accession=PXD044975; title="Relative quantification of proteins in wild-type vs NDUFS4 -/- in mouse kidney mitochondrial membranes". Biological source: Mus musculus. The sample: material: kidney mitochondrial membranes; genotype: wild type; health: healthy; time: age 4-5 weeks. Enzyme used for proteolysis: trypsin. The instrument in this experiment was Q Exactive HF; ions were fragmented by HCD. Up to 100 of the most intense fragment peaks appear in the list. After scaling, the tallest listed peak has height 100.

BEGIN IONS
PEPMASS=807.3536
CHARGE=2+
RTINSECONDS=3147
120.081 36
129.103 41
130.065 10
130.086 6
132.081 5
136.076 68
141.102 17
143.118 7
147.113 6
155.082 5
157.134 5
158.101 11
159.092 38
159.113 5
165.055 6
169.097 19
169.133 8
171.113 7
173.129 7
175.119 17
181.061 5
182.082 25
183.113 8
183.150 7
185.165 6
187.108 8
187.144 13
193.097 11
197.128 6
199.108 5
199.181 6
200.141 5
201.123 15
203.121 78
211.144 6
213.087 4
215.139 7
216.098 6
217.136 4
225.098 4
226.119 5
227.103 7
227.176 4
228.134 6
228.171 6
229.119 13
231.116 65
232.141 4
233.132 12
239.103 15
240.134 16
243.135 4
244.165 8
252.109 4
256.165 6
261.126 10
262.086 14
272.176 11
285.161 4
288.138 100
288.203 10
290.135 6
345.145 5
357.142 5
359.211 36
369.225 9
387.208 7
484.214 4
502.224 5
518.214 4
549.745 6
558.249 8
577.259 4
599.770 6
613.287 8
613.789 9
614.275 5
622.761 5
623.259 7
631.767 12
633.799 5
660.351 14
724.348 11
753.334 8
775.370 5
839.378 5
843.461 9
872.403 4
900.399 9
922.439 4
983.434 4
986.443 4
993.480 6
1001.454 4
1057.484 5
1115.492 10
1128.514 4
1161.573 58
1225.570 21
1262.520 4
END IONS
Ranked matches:
#1 LDWSHNFTNM[+15.9949]LGY [very likely, 90%]
Monoisotopic mass: 1612.6980 Da; Error: -3.3 ppm; Explained intensity: 24%; Neutral mass: 1612.693 Da; Cleavage: one end was not made by the enzyme; Stretches of unproven order: L1-D2, W3-N6
Annotated peaks:
ion	m/z
y1	182.082
y2	239.103
b2	229.119
b6	753.334
b7	900.399
b8	1001.454
b9	1115.492
b9 2+	558.249
b10	1262.520
b10 2+	631.767
b4-H2O	484.214
b8-H2O	983.434
b10-H2O 2+	622.761
b10-NH3 2+	623.259
a2	201.123
a7	872.403
imm(F)	120.081
imm(Y)	136.076
imm(W)	159.092